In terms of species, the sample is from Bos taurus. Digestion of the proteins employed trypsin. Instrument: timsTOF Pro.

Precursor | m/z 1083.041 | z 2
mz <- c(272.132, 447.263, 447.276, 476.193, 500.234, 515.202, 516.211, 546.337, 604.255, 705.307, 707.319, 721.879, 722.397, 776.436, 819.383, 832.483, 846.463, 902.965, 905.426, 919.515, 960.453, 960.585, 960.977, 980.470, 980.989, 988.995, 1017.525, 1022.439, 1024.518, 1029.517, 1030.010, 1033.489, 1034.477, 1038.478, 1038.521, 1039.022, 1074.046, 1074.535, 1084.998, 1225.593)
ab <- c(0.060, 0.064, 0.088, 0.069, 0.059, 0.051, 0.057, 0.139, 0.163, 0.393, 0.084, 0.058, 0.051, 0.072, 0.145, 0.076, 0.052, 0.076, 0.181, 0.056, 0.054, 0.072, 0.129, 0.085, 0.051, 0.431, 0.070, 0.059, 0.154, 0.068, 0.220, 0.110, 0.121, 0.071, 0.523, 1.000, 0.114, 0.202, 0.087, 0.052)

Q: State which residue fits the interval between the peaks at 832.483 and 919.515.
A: A difference of 87.032 is observed; it matches serine (S), residue mass 87.032.

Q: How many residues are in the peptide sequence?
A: Number of residues: 21.

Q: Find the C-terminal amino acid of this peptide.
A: A, alanine.

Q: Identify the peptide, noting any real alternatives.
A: HIPVVTQGSNVQSLTQDDGVA
Conf.: 99%

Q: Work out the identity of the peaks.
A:
y5 476.193
y6 604.255
y7 705.307
y9 905.426
y10 1033.489
b4 447.276
b5 546.337
b8 832.483
b9 919.515
b17^2+ 902.965
b19^2+ 988.995
b20^2+ 1038.521
b14-H2O^2+ 721.879
b14-NH3^2+ 722.397
b19-NH3^2+ 980.470
b20-H2O^2+ 1029.517
b20-NH3^2+ 1030.010
p-H2O^2+ 1074.046
p-NH3^2+ 1074.535
b20^2+ isotope 1039.022

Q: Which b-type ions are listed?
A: b4, b5, b8, b9, b17, b19 and b20.

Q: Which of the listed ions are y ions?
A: y5, y6, y7, y9 and y10.

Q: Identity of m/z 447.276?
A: The ion b4 gives the peak at m/z 447.276; it corresponds to the first 4 residues (HIPV), charge 1+.

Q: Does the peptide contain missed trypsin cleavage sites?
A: Missed cleavages: none.